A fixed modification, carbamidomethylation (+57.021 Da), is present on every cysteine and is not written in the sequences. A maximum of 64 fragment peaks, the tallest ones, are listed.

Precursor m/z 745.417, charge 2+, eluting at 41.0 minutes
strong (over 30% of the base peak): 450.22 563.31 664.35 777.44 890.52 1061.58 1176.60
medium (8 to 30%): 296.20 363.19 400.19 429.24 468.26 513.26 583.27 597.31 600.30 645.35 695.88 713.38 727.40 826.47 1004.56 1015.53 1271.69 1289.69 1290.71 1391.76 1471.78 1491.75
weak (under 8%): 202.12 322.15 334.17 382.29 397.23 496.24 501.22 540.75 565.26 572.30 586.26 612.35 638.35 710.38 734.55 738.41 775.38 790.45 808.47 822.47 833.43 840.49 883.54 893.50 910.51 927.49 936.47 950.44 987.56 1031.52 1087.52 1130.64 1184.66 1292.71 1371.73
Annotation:
1176.60 → y11+
777.44 → y7+
664.35 → y6+
450.22 → y4+
1061.58 → y10+
890.52 → y8+
563.31 → y5+
1004.56 → y9+
600.30 → b6+
1289.69 → y12+
583.27 → b6-NH3+
1271.69 → y12-H2O+
645.35 → y12++
695.88 → y13++
296.20 → b3-H2O+
363.19 → y3+
713.38 → b7+
429.24 → b4+
826.47 → b8+
Leading candidate: VTLDGNLLTISSEK
ID confidence: 90%
PTMs: none | Calculated monoisotopic mass: 1488.8035 Da | Bonds covered: 11 of 13 | Source protein: Heat shock protein Hsp20 (SAMN05444388_11620, A0A1M5V7A3) | Residues: 70-83 | Residues the ladder does not order: S12-K14

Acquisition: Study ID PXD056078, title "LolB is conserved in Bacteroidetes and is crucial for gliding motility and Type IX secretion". This one is from Flavobacterium johnsoniae. Digest: trypsin. The spectra were recorded on timsTOF Pro.